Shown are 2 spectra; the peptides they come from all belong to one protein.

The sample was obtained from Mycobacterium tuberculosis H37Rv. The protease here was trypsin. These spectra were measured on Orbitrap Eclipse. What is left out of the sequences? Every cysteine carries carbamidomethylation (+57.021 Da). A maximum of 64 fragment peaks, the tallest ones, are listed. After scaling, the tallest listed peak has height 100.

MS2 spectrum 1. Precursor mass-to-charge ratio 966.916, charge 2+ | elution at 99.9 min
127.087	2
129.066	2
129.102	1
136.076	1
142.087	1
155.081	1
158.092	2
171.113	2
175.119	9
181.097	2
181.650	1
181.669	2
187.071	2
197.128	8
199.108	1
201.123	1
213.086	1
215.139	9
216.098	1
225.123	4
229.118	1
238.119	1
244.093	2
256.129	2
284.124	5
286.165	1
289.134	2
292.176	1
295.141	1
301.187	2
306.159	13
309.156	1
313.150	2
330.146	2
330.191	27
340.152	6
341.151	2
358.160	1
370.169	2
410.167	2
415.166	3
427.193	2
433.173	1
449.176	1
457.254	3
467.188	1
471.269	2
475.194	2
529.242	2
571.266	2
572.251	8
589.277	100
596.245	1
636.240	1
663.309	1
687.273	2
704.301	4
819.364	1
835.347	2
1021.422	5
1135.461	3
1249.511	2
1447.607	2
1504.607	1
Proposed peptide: EIDAGPTNNWMDPGEMR, probability 99%
Annotated peaks: {"GP-CO internal": 127.087, "AG internal": 129.066, "GP internal": 155.081, "y1-NH3": 158.092, "PT-CO internal": 171.113, "y1": 175.119, "PT-H2O internal": 181.097, "DA internal": 187.071, "PT internal": 199.108, "ID-CO internal": 201.123, "DP internal": 213.086, "a2": 215.139, "TN internal": 216.098, "b2-H2O": 225.123, "ID internal": 229.118, "GPT-H2O internal": 238.119, "DAG internal": 244.093, "GPT internal": 256.129, "PGE internal": 284.124, "y2-NH3": 289.134, "PTN-H2O internal": 295.141, "y2": 306.159, "PTN internal": 313.150, "b3-H2O": 340.152, "b3": 358.160, "GPTN internal": 370.169, "PGEM internal": 415.166, "PTNN internal": 427.193, "y4-NH3": 475.194, "y5-H2O": 571.266, "y5-NH3": 572.251, "y5": 589.277, "y6-NH3": 687.273, "y6": 704.301, "y7": 835.347, "y8": 1021.422, "y9": 1135.461, "y10": 1249.511, "y12": 1447.607, "y13": 1504.607}

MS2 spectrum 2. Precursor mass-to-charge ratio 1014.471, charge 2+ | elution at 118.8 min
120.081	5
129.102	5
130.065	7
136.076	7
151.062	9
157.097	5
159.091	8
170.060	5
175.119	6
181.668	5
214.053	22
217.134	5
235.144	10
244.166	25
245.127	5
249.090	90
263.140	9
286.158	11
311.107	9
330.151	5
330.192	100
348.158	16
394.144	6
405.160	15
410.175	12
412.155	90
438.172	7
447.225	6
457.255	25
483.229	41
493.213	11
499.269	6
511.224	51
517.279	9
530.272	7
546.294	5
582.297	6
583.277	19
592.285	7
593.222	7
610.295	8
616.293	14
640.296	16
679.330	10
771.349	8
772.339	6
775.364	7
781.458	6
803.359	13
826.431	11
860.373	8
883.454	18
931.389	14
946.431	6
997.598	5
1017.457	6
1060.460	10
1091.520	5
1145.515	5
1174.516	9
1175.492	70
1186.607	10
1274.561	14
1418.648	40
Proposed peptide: TM(ox)YVVPFCMGPLGAEDPK, probability 99%
Annotated peaks: {"imm F": 120.081, "y1-H2O": 129.102, "imm Y": 136.076, "y2": 244.166, "b2": 249.090, "b3-CH4SO": 348.158, "b3-H2O": 394.144, "PFC internal": 405.160, "M(ox)YV internal": 410.175, "b3": 412.155, "b4-CH4SO": 447.225, "a4": 483.229, "b4-H2O": 493.213, "b4": 511.224, "b5-CH4SO": 546.294, "a5": 582.297, "PLGAED internal": 583.277, "b5-H2O": 592.285, "PFCMG internal": 593.222, "b5": 610.295, "y6": 616.293, "y8": 826.431, "y9": 883.454, "y11": 1174.516, "y13": 1418.648}

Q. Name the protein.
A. Phosphoenolpyruvate carboxykinase [GTP] (pckG, P9WIH3).

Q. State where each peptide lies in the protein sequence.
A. EIDAGPTNNWMDPGEMR (93-109), TMYVVPFCMGPLGAEDPK (124-141).

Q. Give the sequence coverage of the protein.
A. 35 of 606 amino acid residues (6%).